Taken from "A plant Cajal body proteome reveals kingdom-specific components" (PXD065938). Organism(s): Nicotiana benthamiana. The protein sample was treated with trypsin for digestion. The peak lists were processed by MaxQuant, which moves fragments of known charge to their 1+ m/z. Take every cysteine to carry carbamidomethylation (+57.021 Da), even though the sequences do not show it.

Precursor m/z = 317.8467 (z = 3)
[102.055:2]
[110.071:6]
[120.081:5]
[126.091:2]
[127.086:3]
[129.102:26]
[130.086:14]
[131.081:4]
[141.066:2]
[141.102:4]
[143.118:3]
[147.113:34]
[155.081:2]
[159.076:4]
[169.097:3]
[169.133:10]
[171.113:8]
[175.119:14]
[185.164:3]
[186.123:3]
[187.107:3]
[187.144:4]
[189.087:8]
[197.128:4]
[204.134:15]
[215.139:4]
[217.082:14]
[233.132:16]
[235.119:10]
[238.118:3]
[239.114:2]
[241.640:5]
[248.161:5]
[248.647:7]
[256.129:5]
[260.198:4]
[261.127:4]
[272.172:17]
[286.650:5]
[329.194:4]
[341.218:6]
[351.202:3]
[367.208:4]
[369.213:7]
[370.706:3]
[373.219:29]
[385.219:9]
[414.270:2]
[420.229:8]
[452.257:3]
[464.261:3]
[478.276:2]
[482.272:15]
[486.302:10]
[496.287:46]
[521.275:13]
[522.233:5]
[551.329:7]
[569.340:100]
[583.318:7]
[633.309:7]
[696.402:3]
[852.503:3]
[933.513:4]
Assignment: PGTITPHTK
Reliability: 0.99
Molecular formula: C42H70N12O13; Calculated mass: 950.5185 Da; Precursor error: -0.3 ppm; Explained intensity: 27%; Cleavages seen: 7 of 8; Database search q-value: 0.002
Ions assigned: 110.071 is immonium H, 127.086 is a2, 129.102 is y1-H2O, 130.086 is y1-NH3, 147.113 is y1, 155.081 is b2, 238.118 is b3-H2O, 241.640 is y4²⁺, 248.161 is y2, 256.129 is b3, 341.218 is a4, 351.202 is b4-H2O, 367.208 is y3-H2O, 369.213 is b4, 385.219 is y3, 464.261 is y4-H2O, 482.272 is y4, 583.318 is y5, 696.402 is y6